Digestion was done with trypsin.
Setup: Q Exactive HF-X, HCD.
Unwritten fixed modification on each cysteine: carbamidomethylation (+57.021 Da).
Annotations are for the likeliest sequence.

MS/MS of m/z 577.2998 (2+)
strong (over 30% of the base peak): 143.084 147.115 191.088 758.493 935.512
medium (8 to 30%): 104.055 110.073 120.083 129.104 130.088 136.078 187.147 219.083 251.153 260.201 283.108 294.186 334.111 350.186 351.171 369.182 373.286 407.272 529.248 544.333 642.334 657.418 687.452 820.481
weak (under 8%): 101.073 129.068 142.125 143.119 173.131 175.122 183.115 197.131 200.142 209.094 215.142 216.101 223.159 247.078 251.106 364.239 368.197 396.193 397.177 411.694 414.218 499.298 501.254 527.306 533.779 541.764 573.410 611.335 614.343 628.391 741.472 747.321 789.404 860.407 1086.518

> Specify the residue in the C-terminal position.
K, that is, lysine.

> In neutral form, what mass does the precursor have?
From (m/z − 1.00728) × 2 we get 1152.585 Da.

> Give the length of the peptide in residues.
Number of residues: 9.

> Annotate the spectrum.
147.115 y1 +K, 294.186 y2 +F, 407.272 y3 +L, 544.333 y4 +H, 657.418 y5 +L, 820.481 y6 +Y, 935.512 y7 +D, 533.779 y8^2 +M, 219.083 b2 +SM, 334.111 b3 +D, 747.321 b6 +YLH, 860.407 b7 +L, 129.104 y1-H2O, 130.088 y1-NH3, 527.306 y4-NH3, 191.088 a2, 223.159 int(LH-CO), 247.078 int(MD), 251.153 int(LH), 364.239 int(LHL), 414.218 int(YLH), 529.248 int(DYLH), 104.055 imm(M), 110.073 imm(H), 120.083 imm(F), 136.078 imm(Y)

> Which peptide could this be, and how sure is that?
  SMDYLHLFK (99%)

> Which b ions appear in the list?
b2, b3, b6 and b7.

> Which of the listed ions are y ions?
y1, y2, y3, y4, y5, y6, y7 and y8.

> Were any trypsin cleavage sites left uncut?
None.

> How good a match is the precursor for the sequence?
The calculated m/z is 577.2892, so the error is +18.4 ppm.